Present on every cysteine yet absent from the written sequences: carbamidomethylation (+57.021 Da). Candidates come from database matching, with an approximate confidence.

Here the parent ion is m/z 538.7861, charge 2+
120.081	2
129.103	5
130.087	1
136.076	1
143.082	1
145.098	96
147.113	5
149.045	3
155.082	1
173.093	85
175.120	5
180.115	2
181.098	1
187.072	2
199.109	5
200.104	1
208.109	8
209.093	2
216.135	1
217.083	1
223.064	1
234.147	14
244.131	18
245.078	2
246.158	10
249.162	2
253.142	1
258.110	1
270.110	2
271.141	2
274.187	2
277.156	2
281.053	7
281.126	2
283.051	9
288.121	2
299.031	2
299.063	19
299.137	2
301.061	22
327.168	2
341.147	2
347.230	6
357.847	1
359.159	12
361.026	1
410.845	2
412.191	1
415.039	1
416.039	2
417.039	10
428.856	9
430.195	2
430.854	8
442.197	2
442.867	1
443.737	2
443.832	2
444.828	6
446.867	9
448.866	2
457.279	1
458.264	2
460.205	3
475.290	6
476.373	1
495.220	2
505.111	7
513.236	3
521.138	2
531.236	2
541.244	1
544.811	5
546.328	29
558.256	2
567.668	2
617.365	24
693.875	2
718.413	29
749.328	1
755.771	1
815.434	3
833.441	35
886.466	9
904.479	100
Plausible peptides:
#1 TAADTAAQISK (0.99)
Formula: C44H77N13O18 | Theoretical neutral mass: 1075.5510 Da | Bonds covered: 9 of 10 | Precursor neutral mass: 1075.558 Da | Order not shown by the fragments: T1-A2
Ions assigned:
129.103  y1-H2O
130.087  y1-NH3
143.082  AA internal
145.098  a2
147.113  y1
155.082  b2-H2O
173.093  b2
187.072  AD internal
200.104  AQ internal
216.135  a3
217.083  DT internal
234.147  y2
244.131  b3
258.110  AAD internal
270.110  ADT-H2O internal
271.141  AAQ internal
288.121  ADT internal
341.147  b4-H2O
347.230  y3
359.159  b4
442.197  b5-H2O
443.737  y9-H2O^2+
457.279  y4-H2O
458.264  y4-NH3
460.205  b5
475.290  y4
513.236  b6-H2O
546.328  y5
617.365  y6
718.413  y7
815.434  y8-H2O
833.441  y8
886.466  y9-H2O
904.479  y9

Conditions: Origin (species): Homo sapiens. Precursor fragmentation: HCD.